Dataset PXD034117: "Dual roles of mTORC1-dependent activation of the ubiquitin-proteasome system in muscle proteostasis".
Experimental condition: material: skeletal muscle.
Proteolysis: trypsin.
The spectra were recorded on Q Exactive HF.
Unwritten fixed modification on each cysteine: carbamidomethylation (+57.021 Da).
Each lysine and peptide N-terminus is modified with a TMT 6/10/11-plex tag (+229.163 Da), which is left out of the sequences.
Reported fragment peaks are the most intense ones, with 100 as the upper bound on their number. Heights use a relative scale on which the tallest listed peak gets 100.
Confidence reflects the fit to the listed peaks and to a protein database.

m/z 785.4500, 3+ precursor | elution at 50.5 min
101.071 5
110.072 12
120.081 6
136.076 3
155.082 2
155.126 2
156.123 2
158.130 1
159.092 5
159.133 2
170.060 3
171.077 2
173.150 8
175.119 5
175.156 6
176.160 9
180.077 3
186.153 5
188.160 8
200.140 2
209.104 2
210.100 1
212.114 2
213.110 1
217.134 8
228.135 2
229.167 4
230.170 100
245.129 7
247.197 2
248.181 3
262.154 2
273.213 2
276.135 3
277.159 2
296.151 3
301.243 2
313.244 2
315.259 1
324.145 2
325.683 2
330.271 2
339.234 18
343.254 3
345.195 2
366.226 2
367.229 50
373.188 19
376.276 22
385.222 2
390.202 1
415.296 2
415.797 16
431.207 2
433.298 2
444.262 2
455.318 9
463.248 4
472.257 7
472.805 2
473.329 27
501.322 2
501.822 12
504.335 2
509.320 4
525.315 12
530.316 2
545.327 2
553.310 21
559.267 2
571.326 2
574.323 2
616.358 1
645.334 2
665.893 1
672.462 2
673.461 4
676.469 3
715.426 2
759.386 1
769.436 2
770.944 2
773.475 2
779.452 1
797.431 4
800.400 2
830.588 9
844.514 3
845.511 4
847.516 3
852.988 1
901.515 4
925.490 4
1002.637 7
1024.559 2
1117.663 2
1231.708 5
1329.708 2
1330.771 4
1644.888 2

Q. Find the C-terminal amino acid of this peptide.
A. K (lysine).

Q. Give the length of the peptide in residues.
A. Residue count: 14.

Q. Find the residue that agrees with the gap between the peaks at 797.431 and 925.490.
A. For a gap of 128.059, the match is glutamine (Q), with residue mass 128.059.

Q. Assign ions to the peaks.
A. 101.071: Q immonium; 110.072: H immonium; 120.081: F immonium; 159.092: W immonium; 200.140: internal QV-28; 217.134: internal PF-28; 228.135: internal QV; 230.170: whole tag; 245.129: internal PF; 276.135: internal FQ; 277.159: b2(2+); 325.683: b3(2+); 339.234: a1; 367.229: b1; 373.188: internal PFQ; 376.276: y1; 415.797: y3(2+); 431.207: internal WPF; 455.318: y2-18; 463.248: b5(2+); 472.257: internal PFQV; 473.329: y2; 501.822: y5(2+); 525.315: a2; 530.316: internal GDK; 553.310: b2; 559.267: internal WPFQ; 571.326: internal PFQVV; 616.358: y7(2+); 665.893: y8(2+); 715.426: y9(2+); 769.436: a4; 770.944: y10-17(2+); 779.452: y10(2+); 797.431: b4; 830.588: y3; 852.988: y11(2+); 901.515: y12(2+); 925.490: b5; 1002.637: y5; 1024.559: b6; 1117.663: y6; 1231.708: y7; 1330.771: y8

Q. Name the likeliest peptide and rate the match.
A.
- HWPFQVVNDGDKPK [very high]

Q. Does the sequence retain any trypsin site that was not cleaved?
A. Count: 0.